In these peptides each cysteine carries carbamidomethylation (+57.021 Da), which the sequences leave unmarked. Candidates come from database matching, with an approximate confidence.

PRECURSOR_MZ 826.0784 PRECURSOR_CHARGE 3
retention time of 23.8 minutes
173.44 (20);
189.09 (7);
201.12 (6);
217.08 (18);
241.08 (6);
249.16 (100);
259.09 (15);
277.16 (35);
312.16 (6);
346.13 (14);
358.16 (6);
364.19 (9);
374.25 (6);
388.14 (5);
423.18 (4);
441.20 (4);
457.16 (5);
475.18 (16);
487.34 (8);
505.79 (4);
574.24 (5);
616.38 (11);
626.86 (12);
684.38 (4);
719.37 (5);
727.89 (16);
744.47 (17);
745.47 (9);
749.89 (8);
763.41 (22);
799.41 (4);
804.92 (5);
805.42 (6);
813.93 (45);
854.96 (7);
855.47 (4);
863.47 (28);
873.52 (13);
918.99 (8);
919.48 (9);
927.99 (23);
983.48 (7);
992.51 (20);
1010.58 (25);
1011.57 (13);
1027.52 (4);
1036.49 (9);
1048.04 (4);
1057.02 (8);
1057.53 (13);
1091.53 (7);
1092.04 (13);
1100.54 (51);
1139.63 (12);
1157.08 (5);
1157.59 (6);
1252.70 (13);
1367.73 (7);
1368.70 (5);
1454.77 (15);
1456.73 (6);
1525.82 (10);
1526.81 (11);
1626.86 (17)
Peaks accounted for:
int. SE-CO	189.09
int. LS	201.12
int. SE	217.08
int. EE-H2O	241.08
a2	249.16
int. EE	259.09
b2	277.16
int. SEE	346.13
int. EEV	358.16
b3	364.19
y3	374.25
int. EEE	388.14
y4	487.34
y8++	505.79
y5	616.38
y10++	626.86
y11++	684.38
y12-NH3++	719.37
y12++	727.89
y6	744.47
y13++	763.41
y14-H2O++	804.92
y14-NH3++	805.42
y14++	813.93
y15-NH3++	854.96
y15++	863.47
y7	873.52
y16-H2O++	918.99
y16-NH3++	919.48
y16++	927.99
y17++	992.51
y8	1010.58
y18-H2O++	1048.04
y18++	1057.02
y18++ M+1	1057.53
y19-H2O++	1091.53
y19-NH3++	1092.04
y19++	1100.54
y9	1139.63
y20++	1157.08
y10	1252.70
y11	1367.73
y12	1454.77
y13	1525.82
y14	1626.86
Call: YLSEEEVTASDLEHEKEIARK (firm)
Formula: C106H170N28O40 | Theoretical neutral mass: 2475.2129 Da | Error: +0.2 ppm | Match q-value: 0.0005 | Organism: Fusobacterium nucleatum | Measured neutral mass: 2475.213 Da | Order taken from the database: A19-K21

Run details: Derived from Fusobacterium nucleatum subsp. nucleatum ATCC 23726. Enzymatic digestion was performed using trypsin. The mass spectrometer used was Orbitrap Fusion, with HCD as the fragmentation method.